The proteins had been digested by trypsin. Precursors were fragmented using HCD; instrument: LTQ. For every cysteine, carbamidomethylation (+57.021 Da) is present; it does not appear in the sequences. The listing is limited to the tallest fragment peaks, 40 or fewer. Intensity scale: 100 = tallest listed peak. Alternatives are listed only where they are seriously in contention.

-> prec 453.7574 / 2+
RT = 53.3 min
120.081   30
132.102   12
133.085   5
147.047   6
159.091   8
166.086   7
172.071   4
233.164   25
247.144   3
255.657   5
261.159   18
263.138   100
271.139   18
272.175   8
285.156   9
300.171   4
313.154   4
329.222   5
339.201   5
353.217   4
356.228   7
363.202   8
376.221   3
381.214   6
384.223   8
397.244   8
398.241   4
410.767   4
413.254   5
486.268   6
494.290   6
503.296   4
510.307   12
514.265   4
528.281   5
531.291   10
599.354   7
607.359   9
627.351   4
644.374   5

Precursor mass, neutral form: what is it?
905.500 Da, calculated as (m/z − 1.00728) × 2.

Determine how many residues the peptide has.
Length: 8 residues.

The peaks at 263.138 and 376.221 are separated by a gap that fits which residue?
The gap amounts to 113.083; the matching residue is leucine or isoleucine (L/I) at residue mass 113.084.

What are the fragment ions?
166.086 (y_1 +F) | 263.138 (y_2 +P) | 376.221 (y_3 +L) | 261.159 (b_2 +LF) | 531.291 (b_5 +VGN) | 644.374 (b_6 +L) | 514.265 (b_5-NH3) | 627.351 (b_6-NH3) | 233.164 (a_2) | 503.296 (a_5) | 172.071 (int GN) | 247.144 (int FV) | 271.139 (int VGN) | 285.156 (int GNL) | 384.223 (int VGNL) | 120.081 (imm. F)

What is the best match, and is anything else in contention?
{"LFVGNLPF": 0.95}

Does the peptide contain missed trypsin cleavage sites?
No, none.

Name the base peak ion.
The signal at m/z 263.138 corresponds to y_2, namely the last 2 residues (PF), charge 1+.

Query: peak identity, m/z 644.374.
What appears at m/z 644.374 is b_6, namely the first 6 residues (LFVGNL), charge 1+.